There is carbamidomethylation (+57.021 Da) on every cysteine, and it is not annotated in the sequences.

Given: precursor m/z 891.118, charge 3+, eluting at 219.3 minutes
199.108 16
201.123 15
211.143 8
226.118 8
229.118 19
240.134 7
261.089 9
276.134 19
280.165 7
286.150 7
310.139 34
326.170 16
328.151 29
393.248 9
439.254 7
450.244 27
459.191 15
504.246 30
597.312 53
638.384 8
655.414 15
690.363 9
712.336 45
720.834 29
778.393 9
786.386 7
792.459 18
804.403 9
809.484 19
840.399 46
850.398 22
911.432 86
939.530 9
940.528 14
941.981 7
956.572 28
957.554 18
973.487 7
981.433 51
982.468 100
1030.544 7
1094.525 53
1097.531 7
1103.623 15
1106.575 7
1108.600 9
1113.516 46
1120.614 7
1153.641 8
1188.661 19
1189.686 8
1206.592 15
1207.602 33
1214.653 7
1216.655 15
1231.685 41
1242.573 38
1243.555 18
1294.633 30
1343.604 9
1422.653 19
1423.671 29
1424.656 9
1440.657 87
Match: [Carbamyl]-LPVTINKFFQPTEMAAQDFFQR (prob. 0.70) / LPVTINK[Carbamyl]FFQPTEMAAQDFFQR (prob. 0.25)
Same sequence; the site is what is uncertain.
Source protein: AP-2 complex subunit alpha-1 (AP2A1, O95782); Taxon: Homo sapiens; Measured neutral mass: 2670.332 Da
Fragment matches, assuming the first: 199.108 int. PT, 201.123 int. VT, 226.118 int. QP, 261.089 int. EM, 276.134 int. FQ, 286.150 y2-NH3, 310.139 int. PTE-H2O, 328.151 int. PTE, 450.244 y3, 459.191 int. PTEM, 597.312 y4, 712.336 y5, 720.834 y12++, 792.459 b7-NH3, 809.484 b7, 840.399 y6, 911.432 y7, 939.530 b8-NH3, 956.572 b8, 982.468 y8, 1103.623 b9, 1113.516 y9, 1214.653 b10-NH3, 1231.685 b10, 1242.573 y10, 1343.604 y11, 1422.653 y12-H2O, 1440.657 y12

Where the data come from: The specimen is from Homo sapiens. The sample: strain: LoVo. Digestion was done with trypsin. Fragment ions were generated by HCD.